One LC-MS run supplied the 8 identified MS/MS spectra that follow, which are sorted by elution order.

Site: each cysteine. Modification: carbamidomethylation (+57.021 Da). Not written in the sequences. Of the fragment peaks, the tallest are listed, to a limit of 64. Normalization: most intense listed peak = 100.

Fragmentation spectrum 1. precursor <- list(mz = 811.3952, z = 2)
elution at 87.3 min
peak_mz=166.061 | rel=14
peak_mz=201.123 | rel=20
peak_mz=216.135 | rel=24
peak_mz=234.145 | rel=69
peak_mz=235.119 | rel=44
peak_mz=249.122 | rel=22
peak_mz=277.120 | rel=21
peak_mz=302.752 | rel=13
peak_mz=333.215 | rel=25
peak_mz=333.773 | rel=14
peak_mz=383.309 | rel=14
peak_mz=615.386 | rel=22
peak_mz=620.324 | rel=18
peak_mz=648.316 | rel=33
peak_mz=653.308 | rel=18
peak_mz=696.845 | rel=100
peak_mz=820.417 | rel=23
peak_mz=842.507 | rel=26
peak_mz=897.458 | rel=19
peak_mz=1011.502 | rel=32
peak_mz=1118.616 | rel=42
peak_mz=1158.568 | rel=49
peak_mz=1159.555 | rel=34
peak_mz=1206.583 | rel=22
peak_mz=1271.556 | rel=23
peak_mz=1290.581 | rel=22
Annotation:
y12++: 696.845
y2+: 234.145
y10+: 1158.568
internal PH: 235.119
y11++: 648.316
y9+: 1011.502
y3+: 333.215
y2-H2O+: 216.135
b12-H2O+: 1271.556
y6+: 620.324
Top hit: GATPHFDYIASEVSK
Confidence: firm
Other contenders: -
Monoisotopic mass: 1620.7784 Da

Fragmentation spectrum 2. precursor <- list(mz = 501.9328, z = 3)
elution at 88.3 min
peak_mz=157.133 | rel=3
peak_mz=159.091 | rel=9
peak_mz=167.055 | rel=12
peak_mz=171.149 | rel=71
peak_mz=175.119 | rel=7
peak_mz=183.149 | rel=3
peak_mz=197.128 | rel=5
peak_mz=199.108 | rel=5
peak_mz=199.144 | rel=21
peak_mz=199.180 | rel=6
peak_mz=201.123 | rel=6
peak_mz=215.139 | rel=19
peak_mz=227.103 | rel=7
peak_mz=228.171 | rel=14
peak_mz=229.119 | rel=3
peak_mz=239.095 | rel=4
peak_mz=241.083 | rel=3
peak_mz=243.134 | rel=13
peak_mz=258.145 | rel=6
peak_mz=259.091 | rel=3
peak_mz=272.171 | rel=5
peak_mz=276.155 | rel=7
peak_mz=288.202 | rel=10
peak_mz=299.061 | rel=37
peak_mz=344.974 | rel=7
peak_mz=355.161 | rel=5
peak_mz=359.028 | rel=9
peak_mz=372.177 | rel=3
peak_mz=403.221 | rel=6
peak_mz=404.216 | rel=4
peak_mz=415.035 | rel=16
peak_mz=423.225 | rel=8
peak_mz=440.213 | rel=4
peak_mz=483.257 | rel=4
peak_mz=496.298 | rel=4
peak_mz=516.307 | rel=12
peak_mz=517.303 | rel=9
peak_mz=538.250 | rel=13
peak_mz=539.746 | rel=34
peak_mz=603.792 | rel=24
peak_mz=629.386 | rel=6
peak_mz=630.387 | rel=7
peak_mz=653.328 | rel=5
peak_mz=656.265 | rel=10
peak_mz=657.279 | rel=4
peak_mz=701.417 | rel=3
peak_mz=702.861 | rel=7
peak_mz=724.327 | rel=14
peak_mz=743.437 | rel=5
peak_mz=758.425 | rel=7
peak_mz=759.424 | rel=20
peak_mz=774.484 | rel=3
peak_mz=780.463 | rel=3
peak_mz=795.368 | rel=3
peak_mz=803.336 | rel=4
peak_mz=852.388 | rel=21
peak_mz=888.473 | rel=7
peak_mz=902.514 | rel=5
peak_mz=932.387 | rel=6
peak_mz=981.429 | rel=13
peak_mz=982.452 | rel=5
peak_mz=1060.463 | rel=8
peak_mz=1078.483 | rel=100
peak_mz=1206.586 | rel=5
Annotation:
y9+: 1078.483
a2+: 171.149
y9++: 539.746
y10++: 603.792
y7+: 852.388
b2+: 199.144
y5+: 724.327
internal VK: 228.171
y4+: 538.250
y8+: 981.429
internal PEGAWD: 656.265
imm W: 159.091
y3+: 423.225
y9-H2O+: 1060.463
internal PE: 227.103
y2+: 276.155
y12++: 702.861
y2-H2O+: 258.145
y11++: 653.328
y10+: 1206.586
internal PE-CO: 199.108
internal PEGA: 355.161
b8+: 780.463
y6+: 795.368
Top hit: VVVKPEGAWDFEK
Confidence: firm
Other contenders: -
Monoisotopic mass: 1502.7769 Da

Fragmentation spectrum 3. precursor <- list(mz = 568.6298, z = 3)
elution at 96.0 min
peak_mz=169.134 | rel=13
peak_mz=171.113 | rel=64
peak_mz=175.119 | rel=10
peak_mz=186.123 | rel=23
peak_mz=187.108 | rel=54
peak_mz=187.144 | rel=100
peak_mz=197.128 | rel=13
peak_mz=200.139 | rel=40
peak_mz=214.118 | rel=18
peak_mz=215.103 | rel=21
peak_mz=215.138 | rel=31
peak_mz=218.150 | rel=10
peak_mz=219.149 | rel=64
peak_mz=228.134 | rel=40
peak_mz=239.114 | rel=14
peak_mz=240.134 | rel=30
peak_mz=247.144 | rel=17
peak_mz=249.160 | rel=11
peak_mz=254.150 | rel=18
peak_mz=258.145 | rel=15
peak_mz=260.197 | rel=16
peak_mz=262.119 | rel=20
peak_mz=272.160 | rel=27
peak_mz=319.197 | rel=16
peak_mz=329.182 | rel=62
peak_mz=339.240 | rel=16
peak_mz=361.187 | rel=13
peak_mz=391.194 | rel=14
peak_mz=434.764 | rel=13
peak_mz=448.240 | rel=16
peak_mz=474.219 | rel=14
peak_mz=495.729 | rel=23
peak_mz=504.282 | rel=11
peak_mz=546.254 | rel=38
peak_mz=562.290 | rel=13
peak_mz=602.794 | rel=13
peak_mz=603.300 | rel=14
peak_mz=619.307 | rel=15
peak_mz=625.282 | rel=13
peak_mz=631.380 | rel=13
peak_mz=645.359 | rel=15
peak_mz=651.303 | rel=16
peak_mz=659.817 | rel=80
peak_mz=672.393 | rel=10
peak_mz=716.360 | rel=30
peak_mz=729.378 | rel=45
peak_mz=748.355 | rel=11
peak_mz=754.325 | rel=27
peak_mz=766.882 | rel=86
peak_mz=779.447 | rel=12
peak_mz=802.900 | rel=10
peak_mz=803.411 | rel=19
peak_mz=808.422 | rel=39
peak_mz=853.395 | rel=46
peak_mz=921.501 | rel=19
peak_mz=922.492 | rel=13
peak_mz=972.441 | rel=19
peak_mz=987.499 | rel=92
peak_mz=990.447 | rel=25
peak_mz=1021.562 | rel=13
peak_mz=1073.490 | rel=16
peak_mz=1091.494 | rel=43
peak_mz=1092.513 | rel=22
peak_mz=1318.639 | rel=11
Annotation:
y9+: 987.499
a2+: 219.149
y13++: 729.378
y4-NH3++: 215.138
b2+: 247.144
y2+: 260.197
b3+: 361.187
Top hit: VFNVEKPEDAESVLK
Confidence: good
Other contenders: -
Monoisotopic mass: 1702.8778 Da

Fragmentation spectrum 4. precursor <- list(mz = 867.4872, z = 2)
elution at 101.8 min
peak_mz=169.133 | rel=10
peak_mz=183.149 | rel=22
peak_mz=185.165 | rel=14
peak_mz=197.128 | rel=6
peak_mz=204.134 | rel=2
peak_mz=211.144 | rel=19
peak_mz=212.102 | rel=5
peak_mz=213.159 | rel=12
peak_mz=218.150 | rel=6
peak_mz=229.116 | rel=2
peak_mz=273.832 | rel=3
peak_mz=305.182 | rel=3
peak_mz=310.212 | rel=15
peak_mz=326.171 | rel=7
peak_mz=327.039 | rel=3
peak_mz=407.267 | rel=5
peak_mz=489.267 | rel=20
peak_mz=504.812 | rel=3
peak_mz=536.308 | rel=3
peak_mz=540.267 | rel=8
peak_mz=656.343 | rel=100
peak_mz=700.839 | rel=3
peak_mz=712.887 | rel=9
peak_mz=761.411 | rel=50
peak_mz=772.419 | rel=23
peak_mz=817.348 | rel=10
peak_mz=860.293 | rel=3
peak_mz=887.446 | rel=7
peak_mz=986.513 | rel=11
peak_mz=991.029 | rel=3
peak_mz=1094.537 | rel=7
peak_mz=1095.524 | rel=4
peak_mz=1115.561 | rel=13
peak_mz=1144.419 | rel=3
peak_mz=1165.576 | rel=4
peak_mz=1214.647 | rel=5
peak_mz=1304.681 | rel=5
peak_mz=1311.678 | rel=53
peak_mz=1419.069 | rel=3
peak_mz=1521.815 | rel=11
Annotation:
y12++: 656.343
y12+: 1311.678
y14++: 761.411
y7+: 772.419
internal IP-CO: 183.149
internal IP: 211.144
b3+: 310.212
a2+: 185.165
y10+: 1115.561
b2+: 213.159
y14+: 1521.815
y9+: 986.513
internal PV-CO: 169.133
y13++: 712.887
internal PVEVD: 540.267
internal PVE: 326.171
y8+: 887.446
internal PV: 197.128
y2+: 218.150
internal PLPV: 407.267
internal PLPVE: 536.308
Top hit: VIPLPVEVDPEKAEAK
Confidence: firm
Other contenders: -
Monoisotopic mass: 1732.9611 Da

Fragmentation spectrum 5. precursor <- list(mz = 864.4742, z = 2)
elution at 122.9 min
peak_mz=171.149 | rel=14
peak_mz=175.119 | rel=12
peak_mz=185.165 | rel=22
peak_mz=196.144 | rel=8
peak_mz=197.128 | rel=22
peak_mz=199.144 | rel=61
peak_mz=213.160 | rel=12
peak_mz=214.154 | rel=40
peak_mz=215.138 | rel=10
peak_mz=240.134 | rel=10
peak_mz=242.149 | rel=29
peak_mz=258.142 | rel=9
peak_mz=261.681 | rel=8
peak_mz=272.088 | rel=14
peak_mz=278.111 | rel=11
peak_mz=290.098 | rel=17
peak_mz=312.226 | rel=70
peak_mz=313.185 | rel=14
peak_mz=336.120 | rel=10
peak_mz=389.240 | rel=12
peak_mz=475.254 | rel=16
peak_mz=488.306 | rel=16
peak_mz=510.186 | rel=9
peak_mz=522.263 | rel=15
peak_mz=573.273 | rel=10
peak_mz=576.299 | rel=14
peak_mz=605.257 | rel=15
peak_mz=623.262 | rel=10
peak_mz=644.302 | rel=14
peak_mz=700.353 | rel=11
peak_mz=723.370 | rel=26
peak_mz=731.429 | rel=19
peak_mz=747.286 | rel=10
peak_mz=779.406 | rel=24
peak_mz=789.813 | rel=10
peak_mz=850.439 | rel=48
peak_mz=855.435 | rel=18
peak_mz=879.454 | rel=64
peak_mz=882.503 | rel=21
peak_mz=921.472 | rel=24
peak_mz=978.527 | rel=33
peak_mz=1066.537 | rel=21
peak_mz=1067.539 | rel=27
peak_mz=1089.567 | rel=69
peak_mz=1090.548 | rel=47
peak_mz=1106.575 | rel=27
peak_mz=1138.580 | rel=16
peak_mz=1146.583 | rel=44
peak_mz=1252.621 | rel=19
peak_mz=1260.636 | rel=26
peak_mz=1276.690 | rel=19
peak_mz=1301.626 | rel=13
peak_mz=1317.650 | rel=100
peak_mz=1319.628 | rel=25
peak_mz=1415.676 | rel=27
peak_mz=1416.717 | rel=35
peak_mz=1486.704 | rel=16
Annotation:
y14+: 1317.650
b3+: 312.226
y11+: 1089.567
b2+: 199.144
y8+: 850.439
y12+: 1146.583
y15+: 1416.717
y13+: 1260.636
y9+: 921.472
y7+: 779.406
internal VI-CO: 185.165
y4+: 522.263
a2+: 171.149
internal VI: 213.160
y1+: 175.119
y15-NH3++: 700.353
internal PAA: 240.134
internal SAV: 258.142
Top hit: VVIVGNGPAAASAVEAFR
Confidence: firm
Other contenders: -
Monoisotopic mass: 1726.9366 Da
Likely interfering peptide: QIAYNAGYDGSVVLEK (2+), giving b2+ 242.149, b3+ 313.185, y3+ 389.240, y4+ 488.306, y7+ 731.429, y10+ 1066.537

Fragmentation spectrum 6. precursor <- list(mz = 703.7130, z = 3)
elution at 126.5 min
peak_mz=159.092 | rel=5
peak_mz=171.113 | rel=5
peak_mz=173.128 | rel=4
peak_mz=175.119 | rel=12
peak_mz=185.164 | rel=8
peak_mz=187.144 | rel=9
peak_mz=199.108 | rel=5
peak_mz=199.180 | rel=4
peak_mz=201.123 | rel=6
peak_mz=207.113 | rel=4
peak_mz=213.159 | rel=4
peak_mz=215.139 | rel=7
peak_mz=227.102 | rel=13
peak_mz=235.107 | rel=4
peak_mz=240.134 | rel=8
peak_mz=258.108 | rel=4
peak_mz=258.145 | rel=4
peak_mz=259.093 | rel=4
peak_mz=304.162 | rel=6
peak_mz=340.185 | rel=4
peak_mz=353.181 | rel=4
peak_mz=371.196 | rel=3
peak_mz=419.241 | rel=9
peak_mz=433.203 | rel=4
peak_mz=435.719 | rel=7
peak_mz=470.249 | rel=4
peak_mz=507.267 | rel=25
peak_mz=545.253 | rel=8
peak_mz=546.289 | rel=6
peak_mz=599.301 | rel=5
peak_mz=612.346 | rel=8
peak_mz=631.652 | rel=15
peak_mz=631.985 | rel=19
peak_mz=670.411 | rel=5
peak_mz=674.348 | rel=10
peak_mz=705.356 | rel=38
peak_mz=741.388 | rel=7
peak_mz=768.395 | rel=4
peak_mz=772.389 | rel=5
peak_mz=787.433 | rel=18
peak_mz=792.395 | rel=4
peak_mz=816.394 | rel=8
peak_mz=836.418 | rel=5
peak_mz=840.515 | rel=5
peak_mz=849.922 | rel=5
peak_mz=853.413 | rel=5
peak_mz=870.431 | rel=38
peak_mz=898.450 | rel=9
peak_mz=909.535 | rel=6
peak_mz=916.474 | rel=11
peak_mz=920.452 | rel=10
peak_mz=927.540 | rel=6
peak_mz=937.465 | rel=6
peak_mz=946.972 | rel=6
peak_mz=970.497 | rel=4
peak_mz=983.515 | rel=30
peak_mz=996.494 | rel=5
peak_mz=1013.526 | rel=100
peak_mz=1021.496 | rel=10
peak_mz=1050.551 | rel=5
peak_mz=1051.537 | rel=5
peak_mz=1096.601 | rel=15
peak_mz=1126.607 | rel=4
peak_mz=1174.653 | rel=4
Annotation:
y8+: 1013.526
b7+: 870.431
b8+: 983.515
y8++: 507.267
y6+: 787.433
b9+: 1096.601
internal PE: 227.102
y1+: 175.119
y7+: 916.474
y5+: 674.348
b2-NH3+: 240.134
b5+: 612.346
b6+: 741.388
b7++: 435.719
y4+: 546.289
y2+: 304.162
internal PE-CO: 199.108
b7-NH3+: 853.413
y8-NH3+: 996.494
internal LPE: 340.185
y9+: 1126.607
y3+: 433.203
internal EE: 259.093
b6++: 371.196
Top hit: KQQNIEEILPELQLEER
Confidence: firm
Other contenders: -
Monoisotopic mass: 2108.1113 Da
Likely interfering peptide: KDVLTIGLSYTSQPFGEGAK (3+), giving b6+ 670.411, y7+ 705.356, b8+ 840.515, y9+ 920.452, y10+ 1021.496

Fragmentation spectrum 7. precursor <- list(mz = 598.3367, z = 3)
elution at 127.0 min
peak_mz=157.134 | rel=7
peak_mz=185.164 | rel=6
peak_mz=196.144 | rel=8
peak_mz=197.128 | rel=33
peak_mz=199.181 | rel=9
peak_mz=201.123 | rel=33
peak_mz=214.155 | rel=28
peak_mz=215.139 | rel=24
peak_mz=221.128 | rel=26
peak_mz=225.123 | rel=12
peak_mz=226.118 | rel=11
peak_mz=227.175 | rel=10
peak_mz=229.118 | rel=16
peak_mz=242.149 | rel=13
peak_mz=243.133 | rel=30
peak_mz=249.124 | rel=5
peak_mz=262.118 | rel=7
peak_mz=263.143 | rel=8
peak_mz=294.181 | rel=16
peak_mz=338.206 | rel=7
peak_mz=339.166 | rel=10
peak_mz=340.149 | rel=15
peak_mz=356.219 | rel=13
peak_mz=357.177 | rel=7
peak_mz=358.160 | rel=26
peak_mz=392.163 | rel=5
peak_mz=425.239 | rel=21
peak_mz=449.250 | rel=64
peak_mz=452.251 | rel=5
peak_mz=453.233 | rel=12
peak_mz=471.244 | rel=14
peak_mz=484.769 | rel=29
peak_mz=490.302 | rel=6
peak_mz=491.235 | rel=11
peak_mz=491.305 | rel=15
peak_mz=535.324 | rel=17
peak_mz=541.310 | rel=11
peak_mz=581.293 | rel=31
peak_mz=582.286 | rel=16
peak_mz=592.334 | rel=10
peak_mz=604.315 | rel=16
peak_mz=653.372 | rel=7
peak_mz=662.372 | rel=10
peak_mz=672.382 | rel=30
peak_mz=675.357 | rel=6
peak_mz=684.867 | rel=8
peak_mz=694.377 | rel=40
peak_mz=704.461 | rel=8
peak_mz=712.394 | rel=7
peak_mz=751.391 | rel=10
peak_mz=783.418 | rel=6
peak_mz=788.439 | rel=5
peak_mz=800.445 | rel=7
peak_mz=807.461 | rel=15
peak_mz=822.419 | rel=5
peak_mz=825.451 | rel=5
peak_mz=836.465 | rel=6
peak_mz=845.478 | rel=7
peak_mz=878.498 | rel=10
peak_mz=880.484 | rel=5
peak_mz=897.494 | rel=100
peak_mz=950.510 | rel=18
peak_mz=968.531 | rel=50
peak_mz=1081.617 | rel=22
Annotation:
y8+: 897.494
y8++: 449.250
y9+: 968.531
b6-H2O+: 694.377
internal LD-CO: 201.123
b5-H2O+: 581.293
y6+: 672.382
internal IE: 243.133
y9++: 484.769
a2+: 214.155
internal DIE: 358.160
internal IE-CO: 215.139
y10+: 1081.617
y5+: 535.324
internal LD: 229.118
internal PQHGAI: 604.315
y2+: 294.181
b3-NH3+: 340.149
b7-H2O+: 807.461
internal LDIE: 471.244
internal IEI: 356.219
b2+: 242.149
b4-NH3+: 453.233
b2-NH3+: 225.123
internal PQ: 226.118
y10++: 541.310
internal PQHGA: 491.235
b3-H2O+: 339.166
internal II: 227.175
precursor-H2O+++: 592.334
y12++: 662.372
b8-H2O+: 878.498
internal II-CO: 199.181
b13-H2O++: 684.867
y12-H2O++: 653.372
y7+: 800.445
b6+: 712.394
b3+: 357.177
internal IEI-H2O: 338.206
y7-NH3+: 783.418
b4-H2O+: 452.251
Top hit: QLDIEIIAPQHGAIFK
Confidence: firm
Other contenders: -
Monoisotopic mass: 1791.9883 Da

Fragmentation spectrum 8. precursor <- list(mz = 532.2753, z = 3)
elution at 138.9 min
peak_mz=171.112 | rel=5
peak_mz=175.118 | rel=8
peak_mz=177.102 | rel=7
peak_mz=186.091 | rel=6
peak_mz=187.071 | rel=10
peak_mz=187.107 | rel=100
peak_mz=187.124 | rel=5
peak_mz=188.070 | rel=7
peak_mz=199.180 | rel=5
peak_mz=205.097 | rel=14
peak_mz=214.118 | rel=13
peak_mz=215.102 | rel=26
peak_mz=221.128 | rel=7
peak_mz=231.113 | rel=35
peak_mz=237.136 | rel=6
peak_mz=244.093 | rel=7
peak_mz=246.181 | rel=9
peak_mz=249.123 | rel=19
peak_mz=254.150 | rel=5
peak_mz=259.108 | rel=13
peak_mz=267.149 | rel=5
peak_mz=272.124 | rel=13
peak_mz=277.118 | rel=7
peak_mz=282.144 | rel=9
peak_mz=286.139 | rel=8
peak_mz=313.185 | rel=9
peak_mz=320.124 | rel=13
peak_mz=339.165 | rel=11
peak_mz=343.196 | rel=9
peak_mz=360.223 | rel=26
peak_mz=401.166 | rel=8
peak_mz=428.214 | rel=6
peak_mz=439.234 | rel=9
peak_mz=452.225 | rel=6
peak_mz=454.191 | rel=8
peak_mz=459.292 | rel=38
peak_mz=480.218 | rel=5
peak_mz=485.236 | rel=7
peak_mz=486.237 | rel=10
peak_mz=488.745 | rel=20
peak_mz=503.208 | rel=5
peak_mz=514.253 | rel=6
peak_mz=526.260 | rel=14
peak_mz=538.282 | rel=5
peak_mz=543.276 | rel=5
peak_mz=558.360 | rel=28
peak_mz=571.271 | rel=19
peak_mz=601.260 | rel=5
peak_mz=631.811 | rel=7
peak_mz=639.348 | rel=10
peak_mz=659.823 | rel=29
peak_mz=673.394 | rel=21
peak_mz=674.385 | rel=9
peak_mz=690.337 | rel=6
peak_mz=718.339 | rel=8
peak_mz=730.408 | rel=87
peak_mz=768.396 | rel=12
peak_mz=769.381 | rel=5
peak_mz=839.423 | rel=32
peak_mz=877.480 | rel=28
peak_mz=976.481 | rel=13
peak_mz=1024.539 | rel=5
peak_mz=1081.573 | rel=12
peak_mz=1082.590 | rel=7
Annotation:
a2+: 187.107
y7+: 730.408
y4+: 459.292
y8+: 877.480
y5+: 558.360
b2+: 215.102
y3+: 360.223
b6+: 571.271
internal GF: 205.097
internal GDV: 272.124
internal VN: 214.118
internal FGD: 320.124
y10+: 1081.573
internal EG: 187.071
internal VVN: 313.185
y3-NH3+: 343.196
y2+: 246.181
b4+: 401.166
b7+: 718.339
internal VEG: 286.139
internal GF-CO: 177.102
b5+: 514.253
internal DVVN: 428.214
y9+: 1024.539
internal GL: 171.112
a6+: 543.276
Top hit: DVEGLGFFGDVVNVK
Confidence: firm
Other contenders: -
Monoisotopic mass: 1593.8039 Da
Likely interfering peptide: EFGGEVHAEISYTR (3+), giving y1+ 175.118, b2+ 277.118, y4+ 526.260, y5+ 639.348, y7+ 839.423, y8+ 976.481

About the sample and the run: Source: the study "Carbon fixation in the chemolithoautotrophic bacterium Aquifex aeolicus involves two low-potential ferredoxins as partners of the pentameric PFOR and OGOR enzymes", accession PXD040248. Derived from Aquifex aeolicus. Recorded for this sample: strain: VF5; material: cells; medium: SME mineral medium with thiosulfate under H2/CO2; time: late exponential phase; extract: total protein extract (5% SDS), S-Trap digestion. Protein digestion was performed with trypsin. Precursors were fragmented using HCD; instrument: Q Exactive.